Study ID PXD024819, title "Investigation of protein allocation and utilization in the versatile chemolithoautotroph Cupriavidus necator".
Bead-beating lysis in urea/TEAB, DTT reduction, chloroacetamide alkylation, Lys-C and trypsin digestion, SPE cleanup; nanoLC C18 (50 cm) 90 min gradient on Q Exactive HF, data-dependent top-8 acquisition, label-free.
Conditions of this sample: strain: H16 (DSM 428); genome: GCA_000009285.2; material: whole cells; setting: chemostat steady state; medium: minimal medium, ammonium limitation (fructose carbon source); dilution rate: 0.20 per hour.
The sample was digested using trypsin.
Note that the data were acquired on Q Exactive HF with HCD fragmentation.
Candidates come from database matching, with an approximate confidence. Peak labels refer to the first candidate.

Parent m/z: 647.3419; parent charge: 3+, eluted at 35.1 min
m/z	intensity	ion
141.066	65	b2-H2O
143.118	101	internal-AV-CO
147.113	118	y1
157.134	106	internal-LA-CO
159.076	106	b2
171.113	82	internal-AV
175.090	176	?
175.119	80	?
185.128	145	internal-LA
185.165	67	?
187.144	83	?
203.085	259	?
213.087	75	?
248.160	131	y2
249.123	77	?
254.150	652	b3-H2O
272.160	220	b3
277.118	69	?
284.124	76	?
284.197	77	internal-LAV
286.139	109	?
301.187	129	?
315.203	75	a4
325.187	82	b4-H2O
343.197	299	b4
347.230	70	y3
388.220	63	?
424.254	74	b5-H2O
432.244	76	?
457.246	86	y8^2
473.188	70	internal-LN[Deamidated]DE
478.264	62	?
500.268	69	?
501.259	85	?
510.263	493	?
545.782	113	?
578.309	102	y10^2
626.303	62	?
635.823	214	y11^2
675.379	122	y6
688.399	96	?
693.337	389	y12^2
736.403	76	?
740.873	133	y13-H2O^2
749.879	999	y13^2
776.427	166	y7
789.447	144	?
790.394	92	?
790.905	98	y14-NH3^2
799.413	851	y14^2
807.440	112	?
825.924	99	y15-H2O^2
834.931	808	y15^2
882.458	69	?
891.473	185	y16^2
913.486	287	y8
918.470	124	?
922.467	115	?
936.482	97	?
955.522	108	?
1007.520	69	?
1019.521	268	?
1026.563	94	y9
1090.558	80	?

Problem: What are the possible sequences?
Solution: GTLAVLN[Deamidated]DEIHTGRDVTK
Chance of being right: 0.99